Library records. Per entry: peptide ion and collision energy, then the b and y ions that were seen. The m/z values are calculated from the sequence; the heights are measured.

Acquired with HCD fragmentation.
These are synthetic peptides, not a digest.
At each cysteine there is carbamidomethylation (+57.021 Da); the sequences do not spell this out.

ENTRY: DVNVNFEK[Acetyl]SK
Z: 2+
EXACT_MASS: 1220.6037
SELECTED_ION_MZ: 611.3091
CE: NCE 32
147.113 ... 5.00 = y1 | 215.103 ... 38.99 = b2
234.145 ... 13.00 = y2 | 329.146 ... 56.98 = b3
404.250 ... 24.00 = y3 | 428.214 ... 7.00 = b4
533.293 ... 18.99 = y4 | 680.361 ... 34.01 = y5
794.404 ... 100.00 = y6 | 893.473 ... 31.01 = y7
1007.516 ... 43.99 = y8
END

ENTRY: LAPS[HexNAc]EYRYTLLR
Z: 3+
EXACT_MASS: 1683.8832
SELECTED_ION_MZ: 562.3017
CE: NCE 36
175.119 ... 81.01 = y1 | 185.128 ... 30.00 = b2
288.203 ... 4.00 = y2 | 492.785 ... 54.98 = y7 2+
502.335 ... 4.00 = y4 | 557.306 ... 9.00 = y8 2+
665.398 ... 16.00 = y5 | 750.888 ... 100.00 = y10 2+
786.407 ... 11.00 = y11 2+
END

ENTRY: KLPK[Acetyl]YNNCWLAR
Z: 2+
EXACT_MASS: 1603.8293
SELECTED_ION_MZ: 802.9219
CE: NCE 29
175.119 ... 3.00 = y1 | 242.186 ... 2.00 = b2
246.156 ... 2.00 = y2 | 359.240 ... 1.00 = y3
633.806 ... 3.00 = y9 2+ | 682.332 ... 100.00 = y10 2+
705.350 ... 2.00 = y5 | 738.874 ... 8.00 = y11 2+
819.393 ... 3.00 = y6 | 933.436 ... 8.00 = y7
1096.499 ... 18.99 = y8 | 1266.605 ... 4.00 = y9
1363.658 ... 20.00 = y10
END

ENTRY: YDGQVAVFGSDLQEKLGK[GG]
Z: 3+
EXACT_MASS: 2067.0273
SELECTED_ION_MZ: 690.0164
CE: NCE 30
261.156 ... 68.02 = y1 | 279.098 ... 89.99 = b2
318.177 ... 83.98 = y2 | 336.119 ... 14.00 = b3
408.732 ... 9.00 = y6 2+ | 431.261 ... 47.00 = y3
464.178 ... 52.98 = b4 | 465.274 ... 9.00 = y7 2+
559.356 ... 52.98 = y4 | 563.246 ... 31.01 = b5
566.304 ... 11.00 = y9 2+ | 594.815 ... 18.99 = y10 2+
634.283 ... 49.00 = b6 | 668.349 ... 79.98 = y11 2+
688.399 ... 100.00 = y5 | 717.883 ... 17.00 = y12 2+
733.352 ... 50.00 = b7 | 753.402 ... 35.01 = y13 2+
802.936 ... 16.00 = y14 2+ | 816.457 ... 66.02 = y6
866.965 ... 8.00 = y15 2+ | 880.420 ... 15.00 = b8
895.476 ... 14.00 = y16 2+ | 929.541 ... 37.99 = y7
1044.568 ... 29.00 = y8 | 1131.600 ... 32.01 = y9
1139.500 ... 21.00 = b11 | 1188.622 ... 64.01 = y10
1335.690 ... 47.00 = y11 | 1434.759 ... 8.00 = y12
END

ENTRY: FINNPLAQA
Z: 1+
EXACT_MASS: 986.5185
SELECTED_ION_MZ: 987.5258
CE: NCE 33
218.114 ... 15.00 = y2 | 261.160 ... 21.00 = b2
289.151 ... 20.00 = y3 | 375.203 ... 15.00 = b3
489.246 ... 30.00 = b4 | 499.287 ... 100.00 = y5
586.298 ... 21.00 = b5 | 699.382 ... 16.00 = b6
770.420 ... 30.00 = b7 | 898.478 ... 13.00 = b8
END

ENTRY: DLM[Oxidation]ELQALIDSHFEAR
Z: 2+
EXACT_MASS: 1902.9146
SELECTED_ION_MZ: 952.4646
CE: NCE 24
175.119 ... 16.00 = y1 | 229.118 ... 4.00 = b2
246.156 ... 29.00 = y2 | 375.199 ... 23.00 = y3
376.154 ... 33.01 = b3 | 505.196 ... 87.01 = b4
522.267 ... 31.01 = y4 | 618.280 ... 58.98 = b5
643.828 ... 6.00 = y11 2+ | 659.326 ... 22.00 = y5
700.370 ... 17.00 = y12 2+ | 746.358 ... 56.98 = y6
764.891 ... 13.00 = y13 2+ | 817.376 ... 62.99 = b7
829.890 ... 6.00 = b14 2+ | 838.409 ... 25.00 = y14 2+
861.385 ... 91.99 = y7 | 894.951 ... 18.01 = y15 2+
930.460 ... 48.00 = b8 | 974.469 ... 100.00 = y8
1043.544 ... 20.00 = b9 | 1087.553 ... 75.00 = y9
1158.571 ... 91.99 = b10 | 1245.603 ... 2.00 = b11
1286.649 ... 71.00 = y11 | 1382.662 ... 7.00 = b12
1399.733 ... 24.00 = y12 | 1528.775 ... 15.00 = y13
1658.773 ... 11.00 = b14 | 1729.810 ... 5.00 = b15
END

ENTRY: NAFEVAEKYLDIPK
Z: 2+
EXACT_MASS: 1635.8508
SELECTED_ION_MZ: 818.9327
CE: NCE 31
147.113 ... 14.00 = y1 | 186.087 ... 18.01 = b2
244.166 ... 100.00 = y2 | 333.156 ... 24.00 = b3
357.250 ... 18.99 = y3 | 462.198 ... 22.00 = b4
472.277 ... 5.00 = y4 | 561.267 ... 7.00 = b5
585.361 ... 3.00 = y5 | 588.337 ... 5.00 = y10 2+
632.304 ... 7.00 = b6 | 640.812 ... 2.00 = b11 2+
652.858 ... 4.00 = y11 2+ | 726.393 ... 12.00 = y12 2+
748.424 ... 7.00 = y6 | 761.346 ... 4.00 = b7
761.911 ... 5.00 = y13 2+ | 876.519 ... 7.00 = y7
889.441 ... 2.00 = b8 | 1005.562 ... 6.00 = y8
1052.505 ... 5.00 = b9 | 1076.599 ... 23.00 = y9
1165.589 ... 4.00 = b10 | 1175.667 ... 12.00 = y10
1280.616 ... 14.00 = b11 | 1304.710 ... 9.00 = y11
1393.700 ... 8.00 = b12 | 1451.778 ... 3.00 = y12
END

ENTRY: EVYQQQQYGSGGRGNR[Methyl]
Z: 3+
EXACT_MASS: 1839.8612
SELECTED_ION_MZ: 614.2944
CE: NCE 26
189.135 ... 1.00 = y1 | 229.118 ... 17.00 = b2
315.675 ... 1.00 = y6 2+ | 359.191 ... 1.00 = y7 2+
387.702 ... 17.00 = y8 2+ | 392.182 ... 2.00 = b3
469.234 ... 21.00 = y9 2+ | 520.240 ... 2.00 = b4
533.263 ... 29.00 = y10 2+ | 597.292 ... 62.99 = y11 2+
661.321 ... 100.00 = y12 2+ | 725.351 ... 60.01 = y13 2+
806.882 ... 79.98 = y14 2+
END

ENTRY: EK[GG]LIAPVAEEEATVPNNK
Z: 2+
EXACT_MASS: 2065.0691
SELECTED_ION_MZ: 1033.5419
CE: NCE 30
261.156 ... 7.00 = y2 | 372.188 ... 26.00 = b2
375.199 ... 5.00 = y3 | 472.251 ... 100.00 = y4
485.272 ... 33.01 = b3 | 571.320 ... 10.00 = y5
598.356 ... 10.00 = b4 | 669.393 ... 17.00 = b5
672.367 ... 9.00 = y6 | 699.349 ... 2.00 = y13 2+
743.405 ... 7.00 = y7 | 865.514 ... 2.00 = b7
872.447 ... 5.00 = y8 | 1001.490 ... 4.00 = y9
1130.532 ... 5.00 = y10 | 1201.570 ... 8.00 = y11
1300.638 ... 2.00 = y12 | 1397.691 ... 43.99 = y13
1468.728 ... 24.00 = y14 | 1581.812 ... 8.00 = y15
1694.896 ... 4.00 = y16
END

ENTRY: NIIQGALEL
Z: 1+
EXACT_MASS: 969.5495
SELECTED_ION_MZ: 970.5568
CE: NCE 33
228.134 ... 100.00 = b2 | 261.145 ... 4.00 = y2
341.218 ... 40.99 = b3 | 374.229 ... 3.00 = y3
469.277 ... 12.00 = b4 | 526.298 ... 14.00 = b5
597.336 ... 21.00 = b6 | 630.346 ... 4.00 = y6
710.420 ... 4.00 = b7 | 839.462 ... 1.00 = b8
END

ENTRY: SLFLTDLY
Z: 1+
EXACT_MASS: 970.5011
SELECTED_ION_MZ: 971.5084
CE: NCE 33
182.081 ... 2.00 = y1 | 201.123 ... 45.00 = b2
295.165 ... 9.00 = y2 | 348.192 ... 100.00 = b3
461.276 ... 16.00 = b4 | 511.240 ... 3.00 = y4
562.324 ... 10.00 = b5 | 624.324 ... 3.00 = y5
677.350 ... 11.00 = b6 | 790.435 ... 2.00 = b7
END

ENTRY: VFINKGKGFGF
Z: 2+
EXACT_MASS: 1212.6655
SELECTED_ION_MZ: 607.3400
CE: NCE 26
166.086 ... 13.00 = y1 | 223.108 ... 17.00 = y2
247.144 ... 89.99 = b2 | 360.228 ... 12.00 = b3
370.176 ... 4.00 = y3 | 370.708 ... 1.00 = y7 2+
427.198 ... 6.00 = y4 | 427.730 ... 16.00 = y8 2+
474.271 ... 9.00 = b4 | 484.272 ... 96.00 = y9 2+
496.290 ... 15.00 = b9 2+ | 524.801 ... 5.00 = b10 2+
555.293 ... 5.00 = y5 | 557.806 ... 100.00 = y10 2+
602.366 ... 4.00 = b5 | 612.314 ... 58.01 = y6
659.388 ... 4.00 = b6 | 740.409 ... 29.00 = y7
787.482 ... 12.00 = b7 | 844.504 ... 6.00 = b8
854.452 ... 85.99 = y8 | 967.536 ... 89.99 = y9
991.572 ... 8.00 = b9 | 1048.594 ... 3.00 = b10
1114.604 ... 9.00 = y10
END

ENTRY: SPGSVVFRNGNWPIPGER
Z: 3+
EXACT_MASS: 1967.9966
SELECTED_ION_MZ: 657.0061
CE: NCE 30
175.119 ... 22.00 = y1 | 185.092 ... 22.00 = b2
229.622 ... 6.00 = y4 2+ | 242.114 ... 18.01 = b3
329.146 ... 13.00 = b4 | 334.690 ... 9.00 = y6 2+
361.183 ... 2.00 = y3 | 427.730 ... 3.00 = y7 2+
428.214 ... 8.00 = b5 | 458.236 ... 52.00 = y4
558.283 ... 8.00 = b11 2+ | 571.320 ... 11.00 = y5
648.334 ... 14.00 = y11 2+ | 668.373 ... 81.98 = y6
699.849 ... 2.00 = b13 2+ | 721.868 ... 37.99 = y12 2+
771.402 ... 77.00 = y13 2+ | 820.936 ... 39.99 = y14 2+
854.452 ... 8.00 = y7 | 864.452 ... 40.99 = y15 2+
892.963 ... 100.00 = y16 2+ | 941.490 ... 24.00 = y17 2+
1115.559 ... 12.00 = b11 | 1301.639 ... 4.00 = b12
END

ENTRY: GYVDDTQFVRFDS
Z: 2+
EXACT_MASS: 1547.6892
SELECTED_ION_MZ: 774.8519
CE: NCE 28
106.050 ... 4.00 = y1 | 221.092 ... 100.00 = b2
320.160 ... 32.01 = b3 | 368.145 ... 9.00 = y3
435.187 ... 5.00 = b4 | 524.246 ... 93.02 = y4
623.315 ... 36.01 = y5 | 651.262 ... 7.00 = b6
770.383 ... 66.02 = y6 | 779.321 ... 6.00 = b7
898.442 ... 40.99 = y7 | 926.389 ... 7.00 = b8
999.489 ... 42.99 = y8 | 1114.516 ... 34.01 = y9
1181.559 ... 20.00 = b10 | 1229.543 ... 93.02 = y10
1328.627 ... 27.00 = b11
END